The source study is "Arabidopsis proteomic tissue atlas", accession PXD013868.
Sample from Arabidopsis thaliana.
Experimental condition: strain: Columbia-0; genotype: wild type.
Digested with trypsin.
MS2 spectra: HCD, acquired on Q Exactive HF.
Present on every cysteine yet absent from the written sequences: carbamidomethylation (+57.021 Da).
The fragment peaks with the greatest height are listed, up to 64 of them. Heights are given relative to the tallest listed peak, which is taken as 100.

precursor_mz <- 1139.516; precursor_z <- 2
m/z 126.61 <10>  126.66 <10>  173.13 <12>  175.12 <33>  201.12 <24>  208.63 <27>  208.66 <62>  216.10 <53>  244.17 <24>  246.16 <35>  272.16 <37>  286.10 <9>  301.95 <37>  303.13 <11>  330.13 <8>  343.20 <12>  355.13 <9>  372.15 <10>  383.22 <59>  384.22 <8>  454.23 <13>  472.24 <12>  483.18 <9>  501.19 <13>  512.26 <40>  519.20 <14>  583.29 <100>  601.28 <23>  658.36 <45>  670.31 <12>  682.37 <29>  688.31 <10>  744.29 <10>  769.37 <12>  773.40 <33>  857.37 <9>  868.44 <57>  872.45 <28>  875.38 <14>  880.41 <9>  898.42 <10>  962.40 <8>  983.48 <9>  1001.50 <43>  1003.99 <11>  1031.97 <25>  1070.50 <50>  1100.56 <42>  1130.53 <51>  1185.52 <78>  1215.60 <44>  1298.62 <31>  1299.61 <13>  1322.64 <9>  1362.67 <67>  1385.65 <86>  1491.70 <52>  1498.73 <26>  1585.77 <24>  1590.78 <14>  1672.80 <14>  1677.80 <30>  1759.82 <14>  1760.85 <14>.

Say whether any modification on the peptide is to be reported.
None.

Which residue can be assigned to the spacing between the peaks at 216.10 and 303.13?
Delta = 87.03; match: serine (S) (residue mass 87.03).

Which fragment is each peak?
y1 175.12
b2 216.10
y2 246.16
b3-NH3 286.10
b3 303.13
b4-H2O 372.15
y3 383.22
b5-H2O 501.19
y4 512.26
b5 519.20
y5 583.29
y6 682.37
y7 868.44
b9-H2O 875.38
y16²⁺ 880.41
b10-H2O 962.40
y8 983.48
y19²⁺ 1031.97
y9 1070.50
prec-H2O²⁺ 1130.53
y10 1185.52
y11 1298.62
y12 1385.65
y13 1498.73
y14 1585.77
y15 1672.80
y16 1759.82

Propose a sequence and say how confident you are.
SQSSESSSLSIDSDWVAEHAR
Estimated probability: 0.99
Apparently also in the isolation window: SLAAEESVEFDVEVDNSGRPK, charge 2, m/z 1139.55; its peaks: b2 201.12, y2 244.17, b3 272.16, b4 343.20, b5 472.24, b6 601.28, y7 773.40, y8 872.45, y9 1001.50, y11 1215.60, y12 1362.67, y13 1491.70, y14 1590.78, y15 1677.80